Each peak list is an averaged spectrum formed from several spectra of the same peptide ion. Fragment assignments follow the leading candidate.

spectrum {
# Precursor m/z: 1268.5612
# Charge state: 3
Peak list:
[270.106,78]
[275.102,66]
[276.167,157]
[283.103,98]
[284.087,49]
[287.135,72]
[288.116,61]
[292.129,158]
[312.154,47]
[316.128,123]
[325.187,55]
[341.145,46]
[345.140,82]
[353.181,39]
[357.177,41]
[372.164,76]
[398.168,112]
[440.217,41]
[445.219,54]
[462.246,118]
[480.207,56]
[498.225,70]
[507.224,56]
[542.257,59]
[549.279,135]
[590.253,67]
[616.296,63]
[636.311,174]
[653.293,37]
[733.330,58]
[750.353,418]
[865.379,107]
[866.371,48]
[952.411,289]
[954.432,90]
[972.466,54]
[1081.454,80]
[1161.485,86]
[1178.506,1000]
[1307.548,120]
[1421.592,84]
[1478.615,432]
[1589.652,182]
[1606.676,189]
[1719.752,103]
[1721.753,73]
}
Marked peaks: y2 276.17 | y3 462.25 | y4 549.28 | y5 636.31 | y6 750.35 | y7 865.38 | y8 952.41 | y9 1081.45 | y10 1178.51 | y11 1307.55 | y12 1421.59 | y13 1478.62 | y14 1606.68 | y15 1719.75 | b3 288.12 | b6 616.30 | b9 972.47 | y3-NH3 445.22 | y6-NH3 733.33 | y10-NH3 1161.49 | y14-NH3 1589.65 | b3-H2O 270.11 | b4-H2O 398.17 | int(YQ) 292.13 | int(WE) 316.13 | int(NEP) 341.15 | int(TDQ) 345.14 | int(DQL) 357.18 | int(GQW) 372.16 | y7 iso1 866.37
Suggested sequence: GETQVTDQLTGYGQWEYQIQGNEPESDNSSWTR - 0.99
Mods: none
Elemental formula: C162H235N45O62
Calculated mass: 3802.6619 Da
Matched intensity: 83%
Bond coverage: 17 of 32
Order not fixed by the main ion series: G1-T3, Q4-T6, D7-L9, T10-Q18, T32-R33

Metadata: The sample was taken from Escherichia coli. Fragmentation was done with HCD.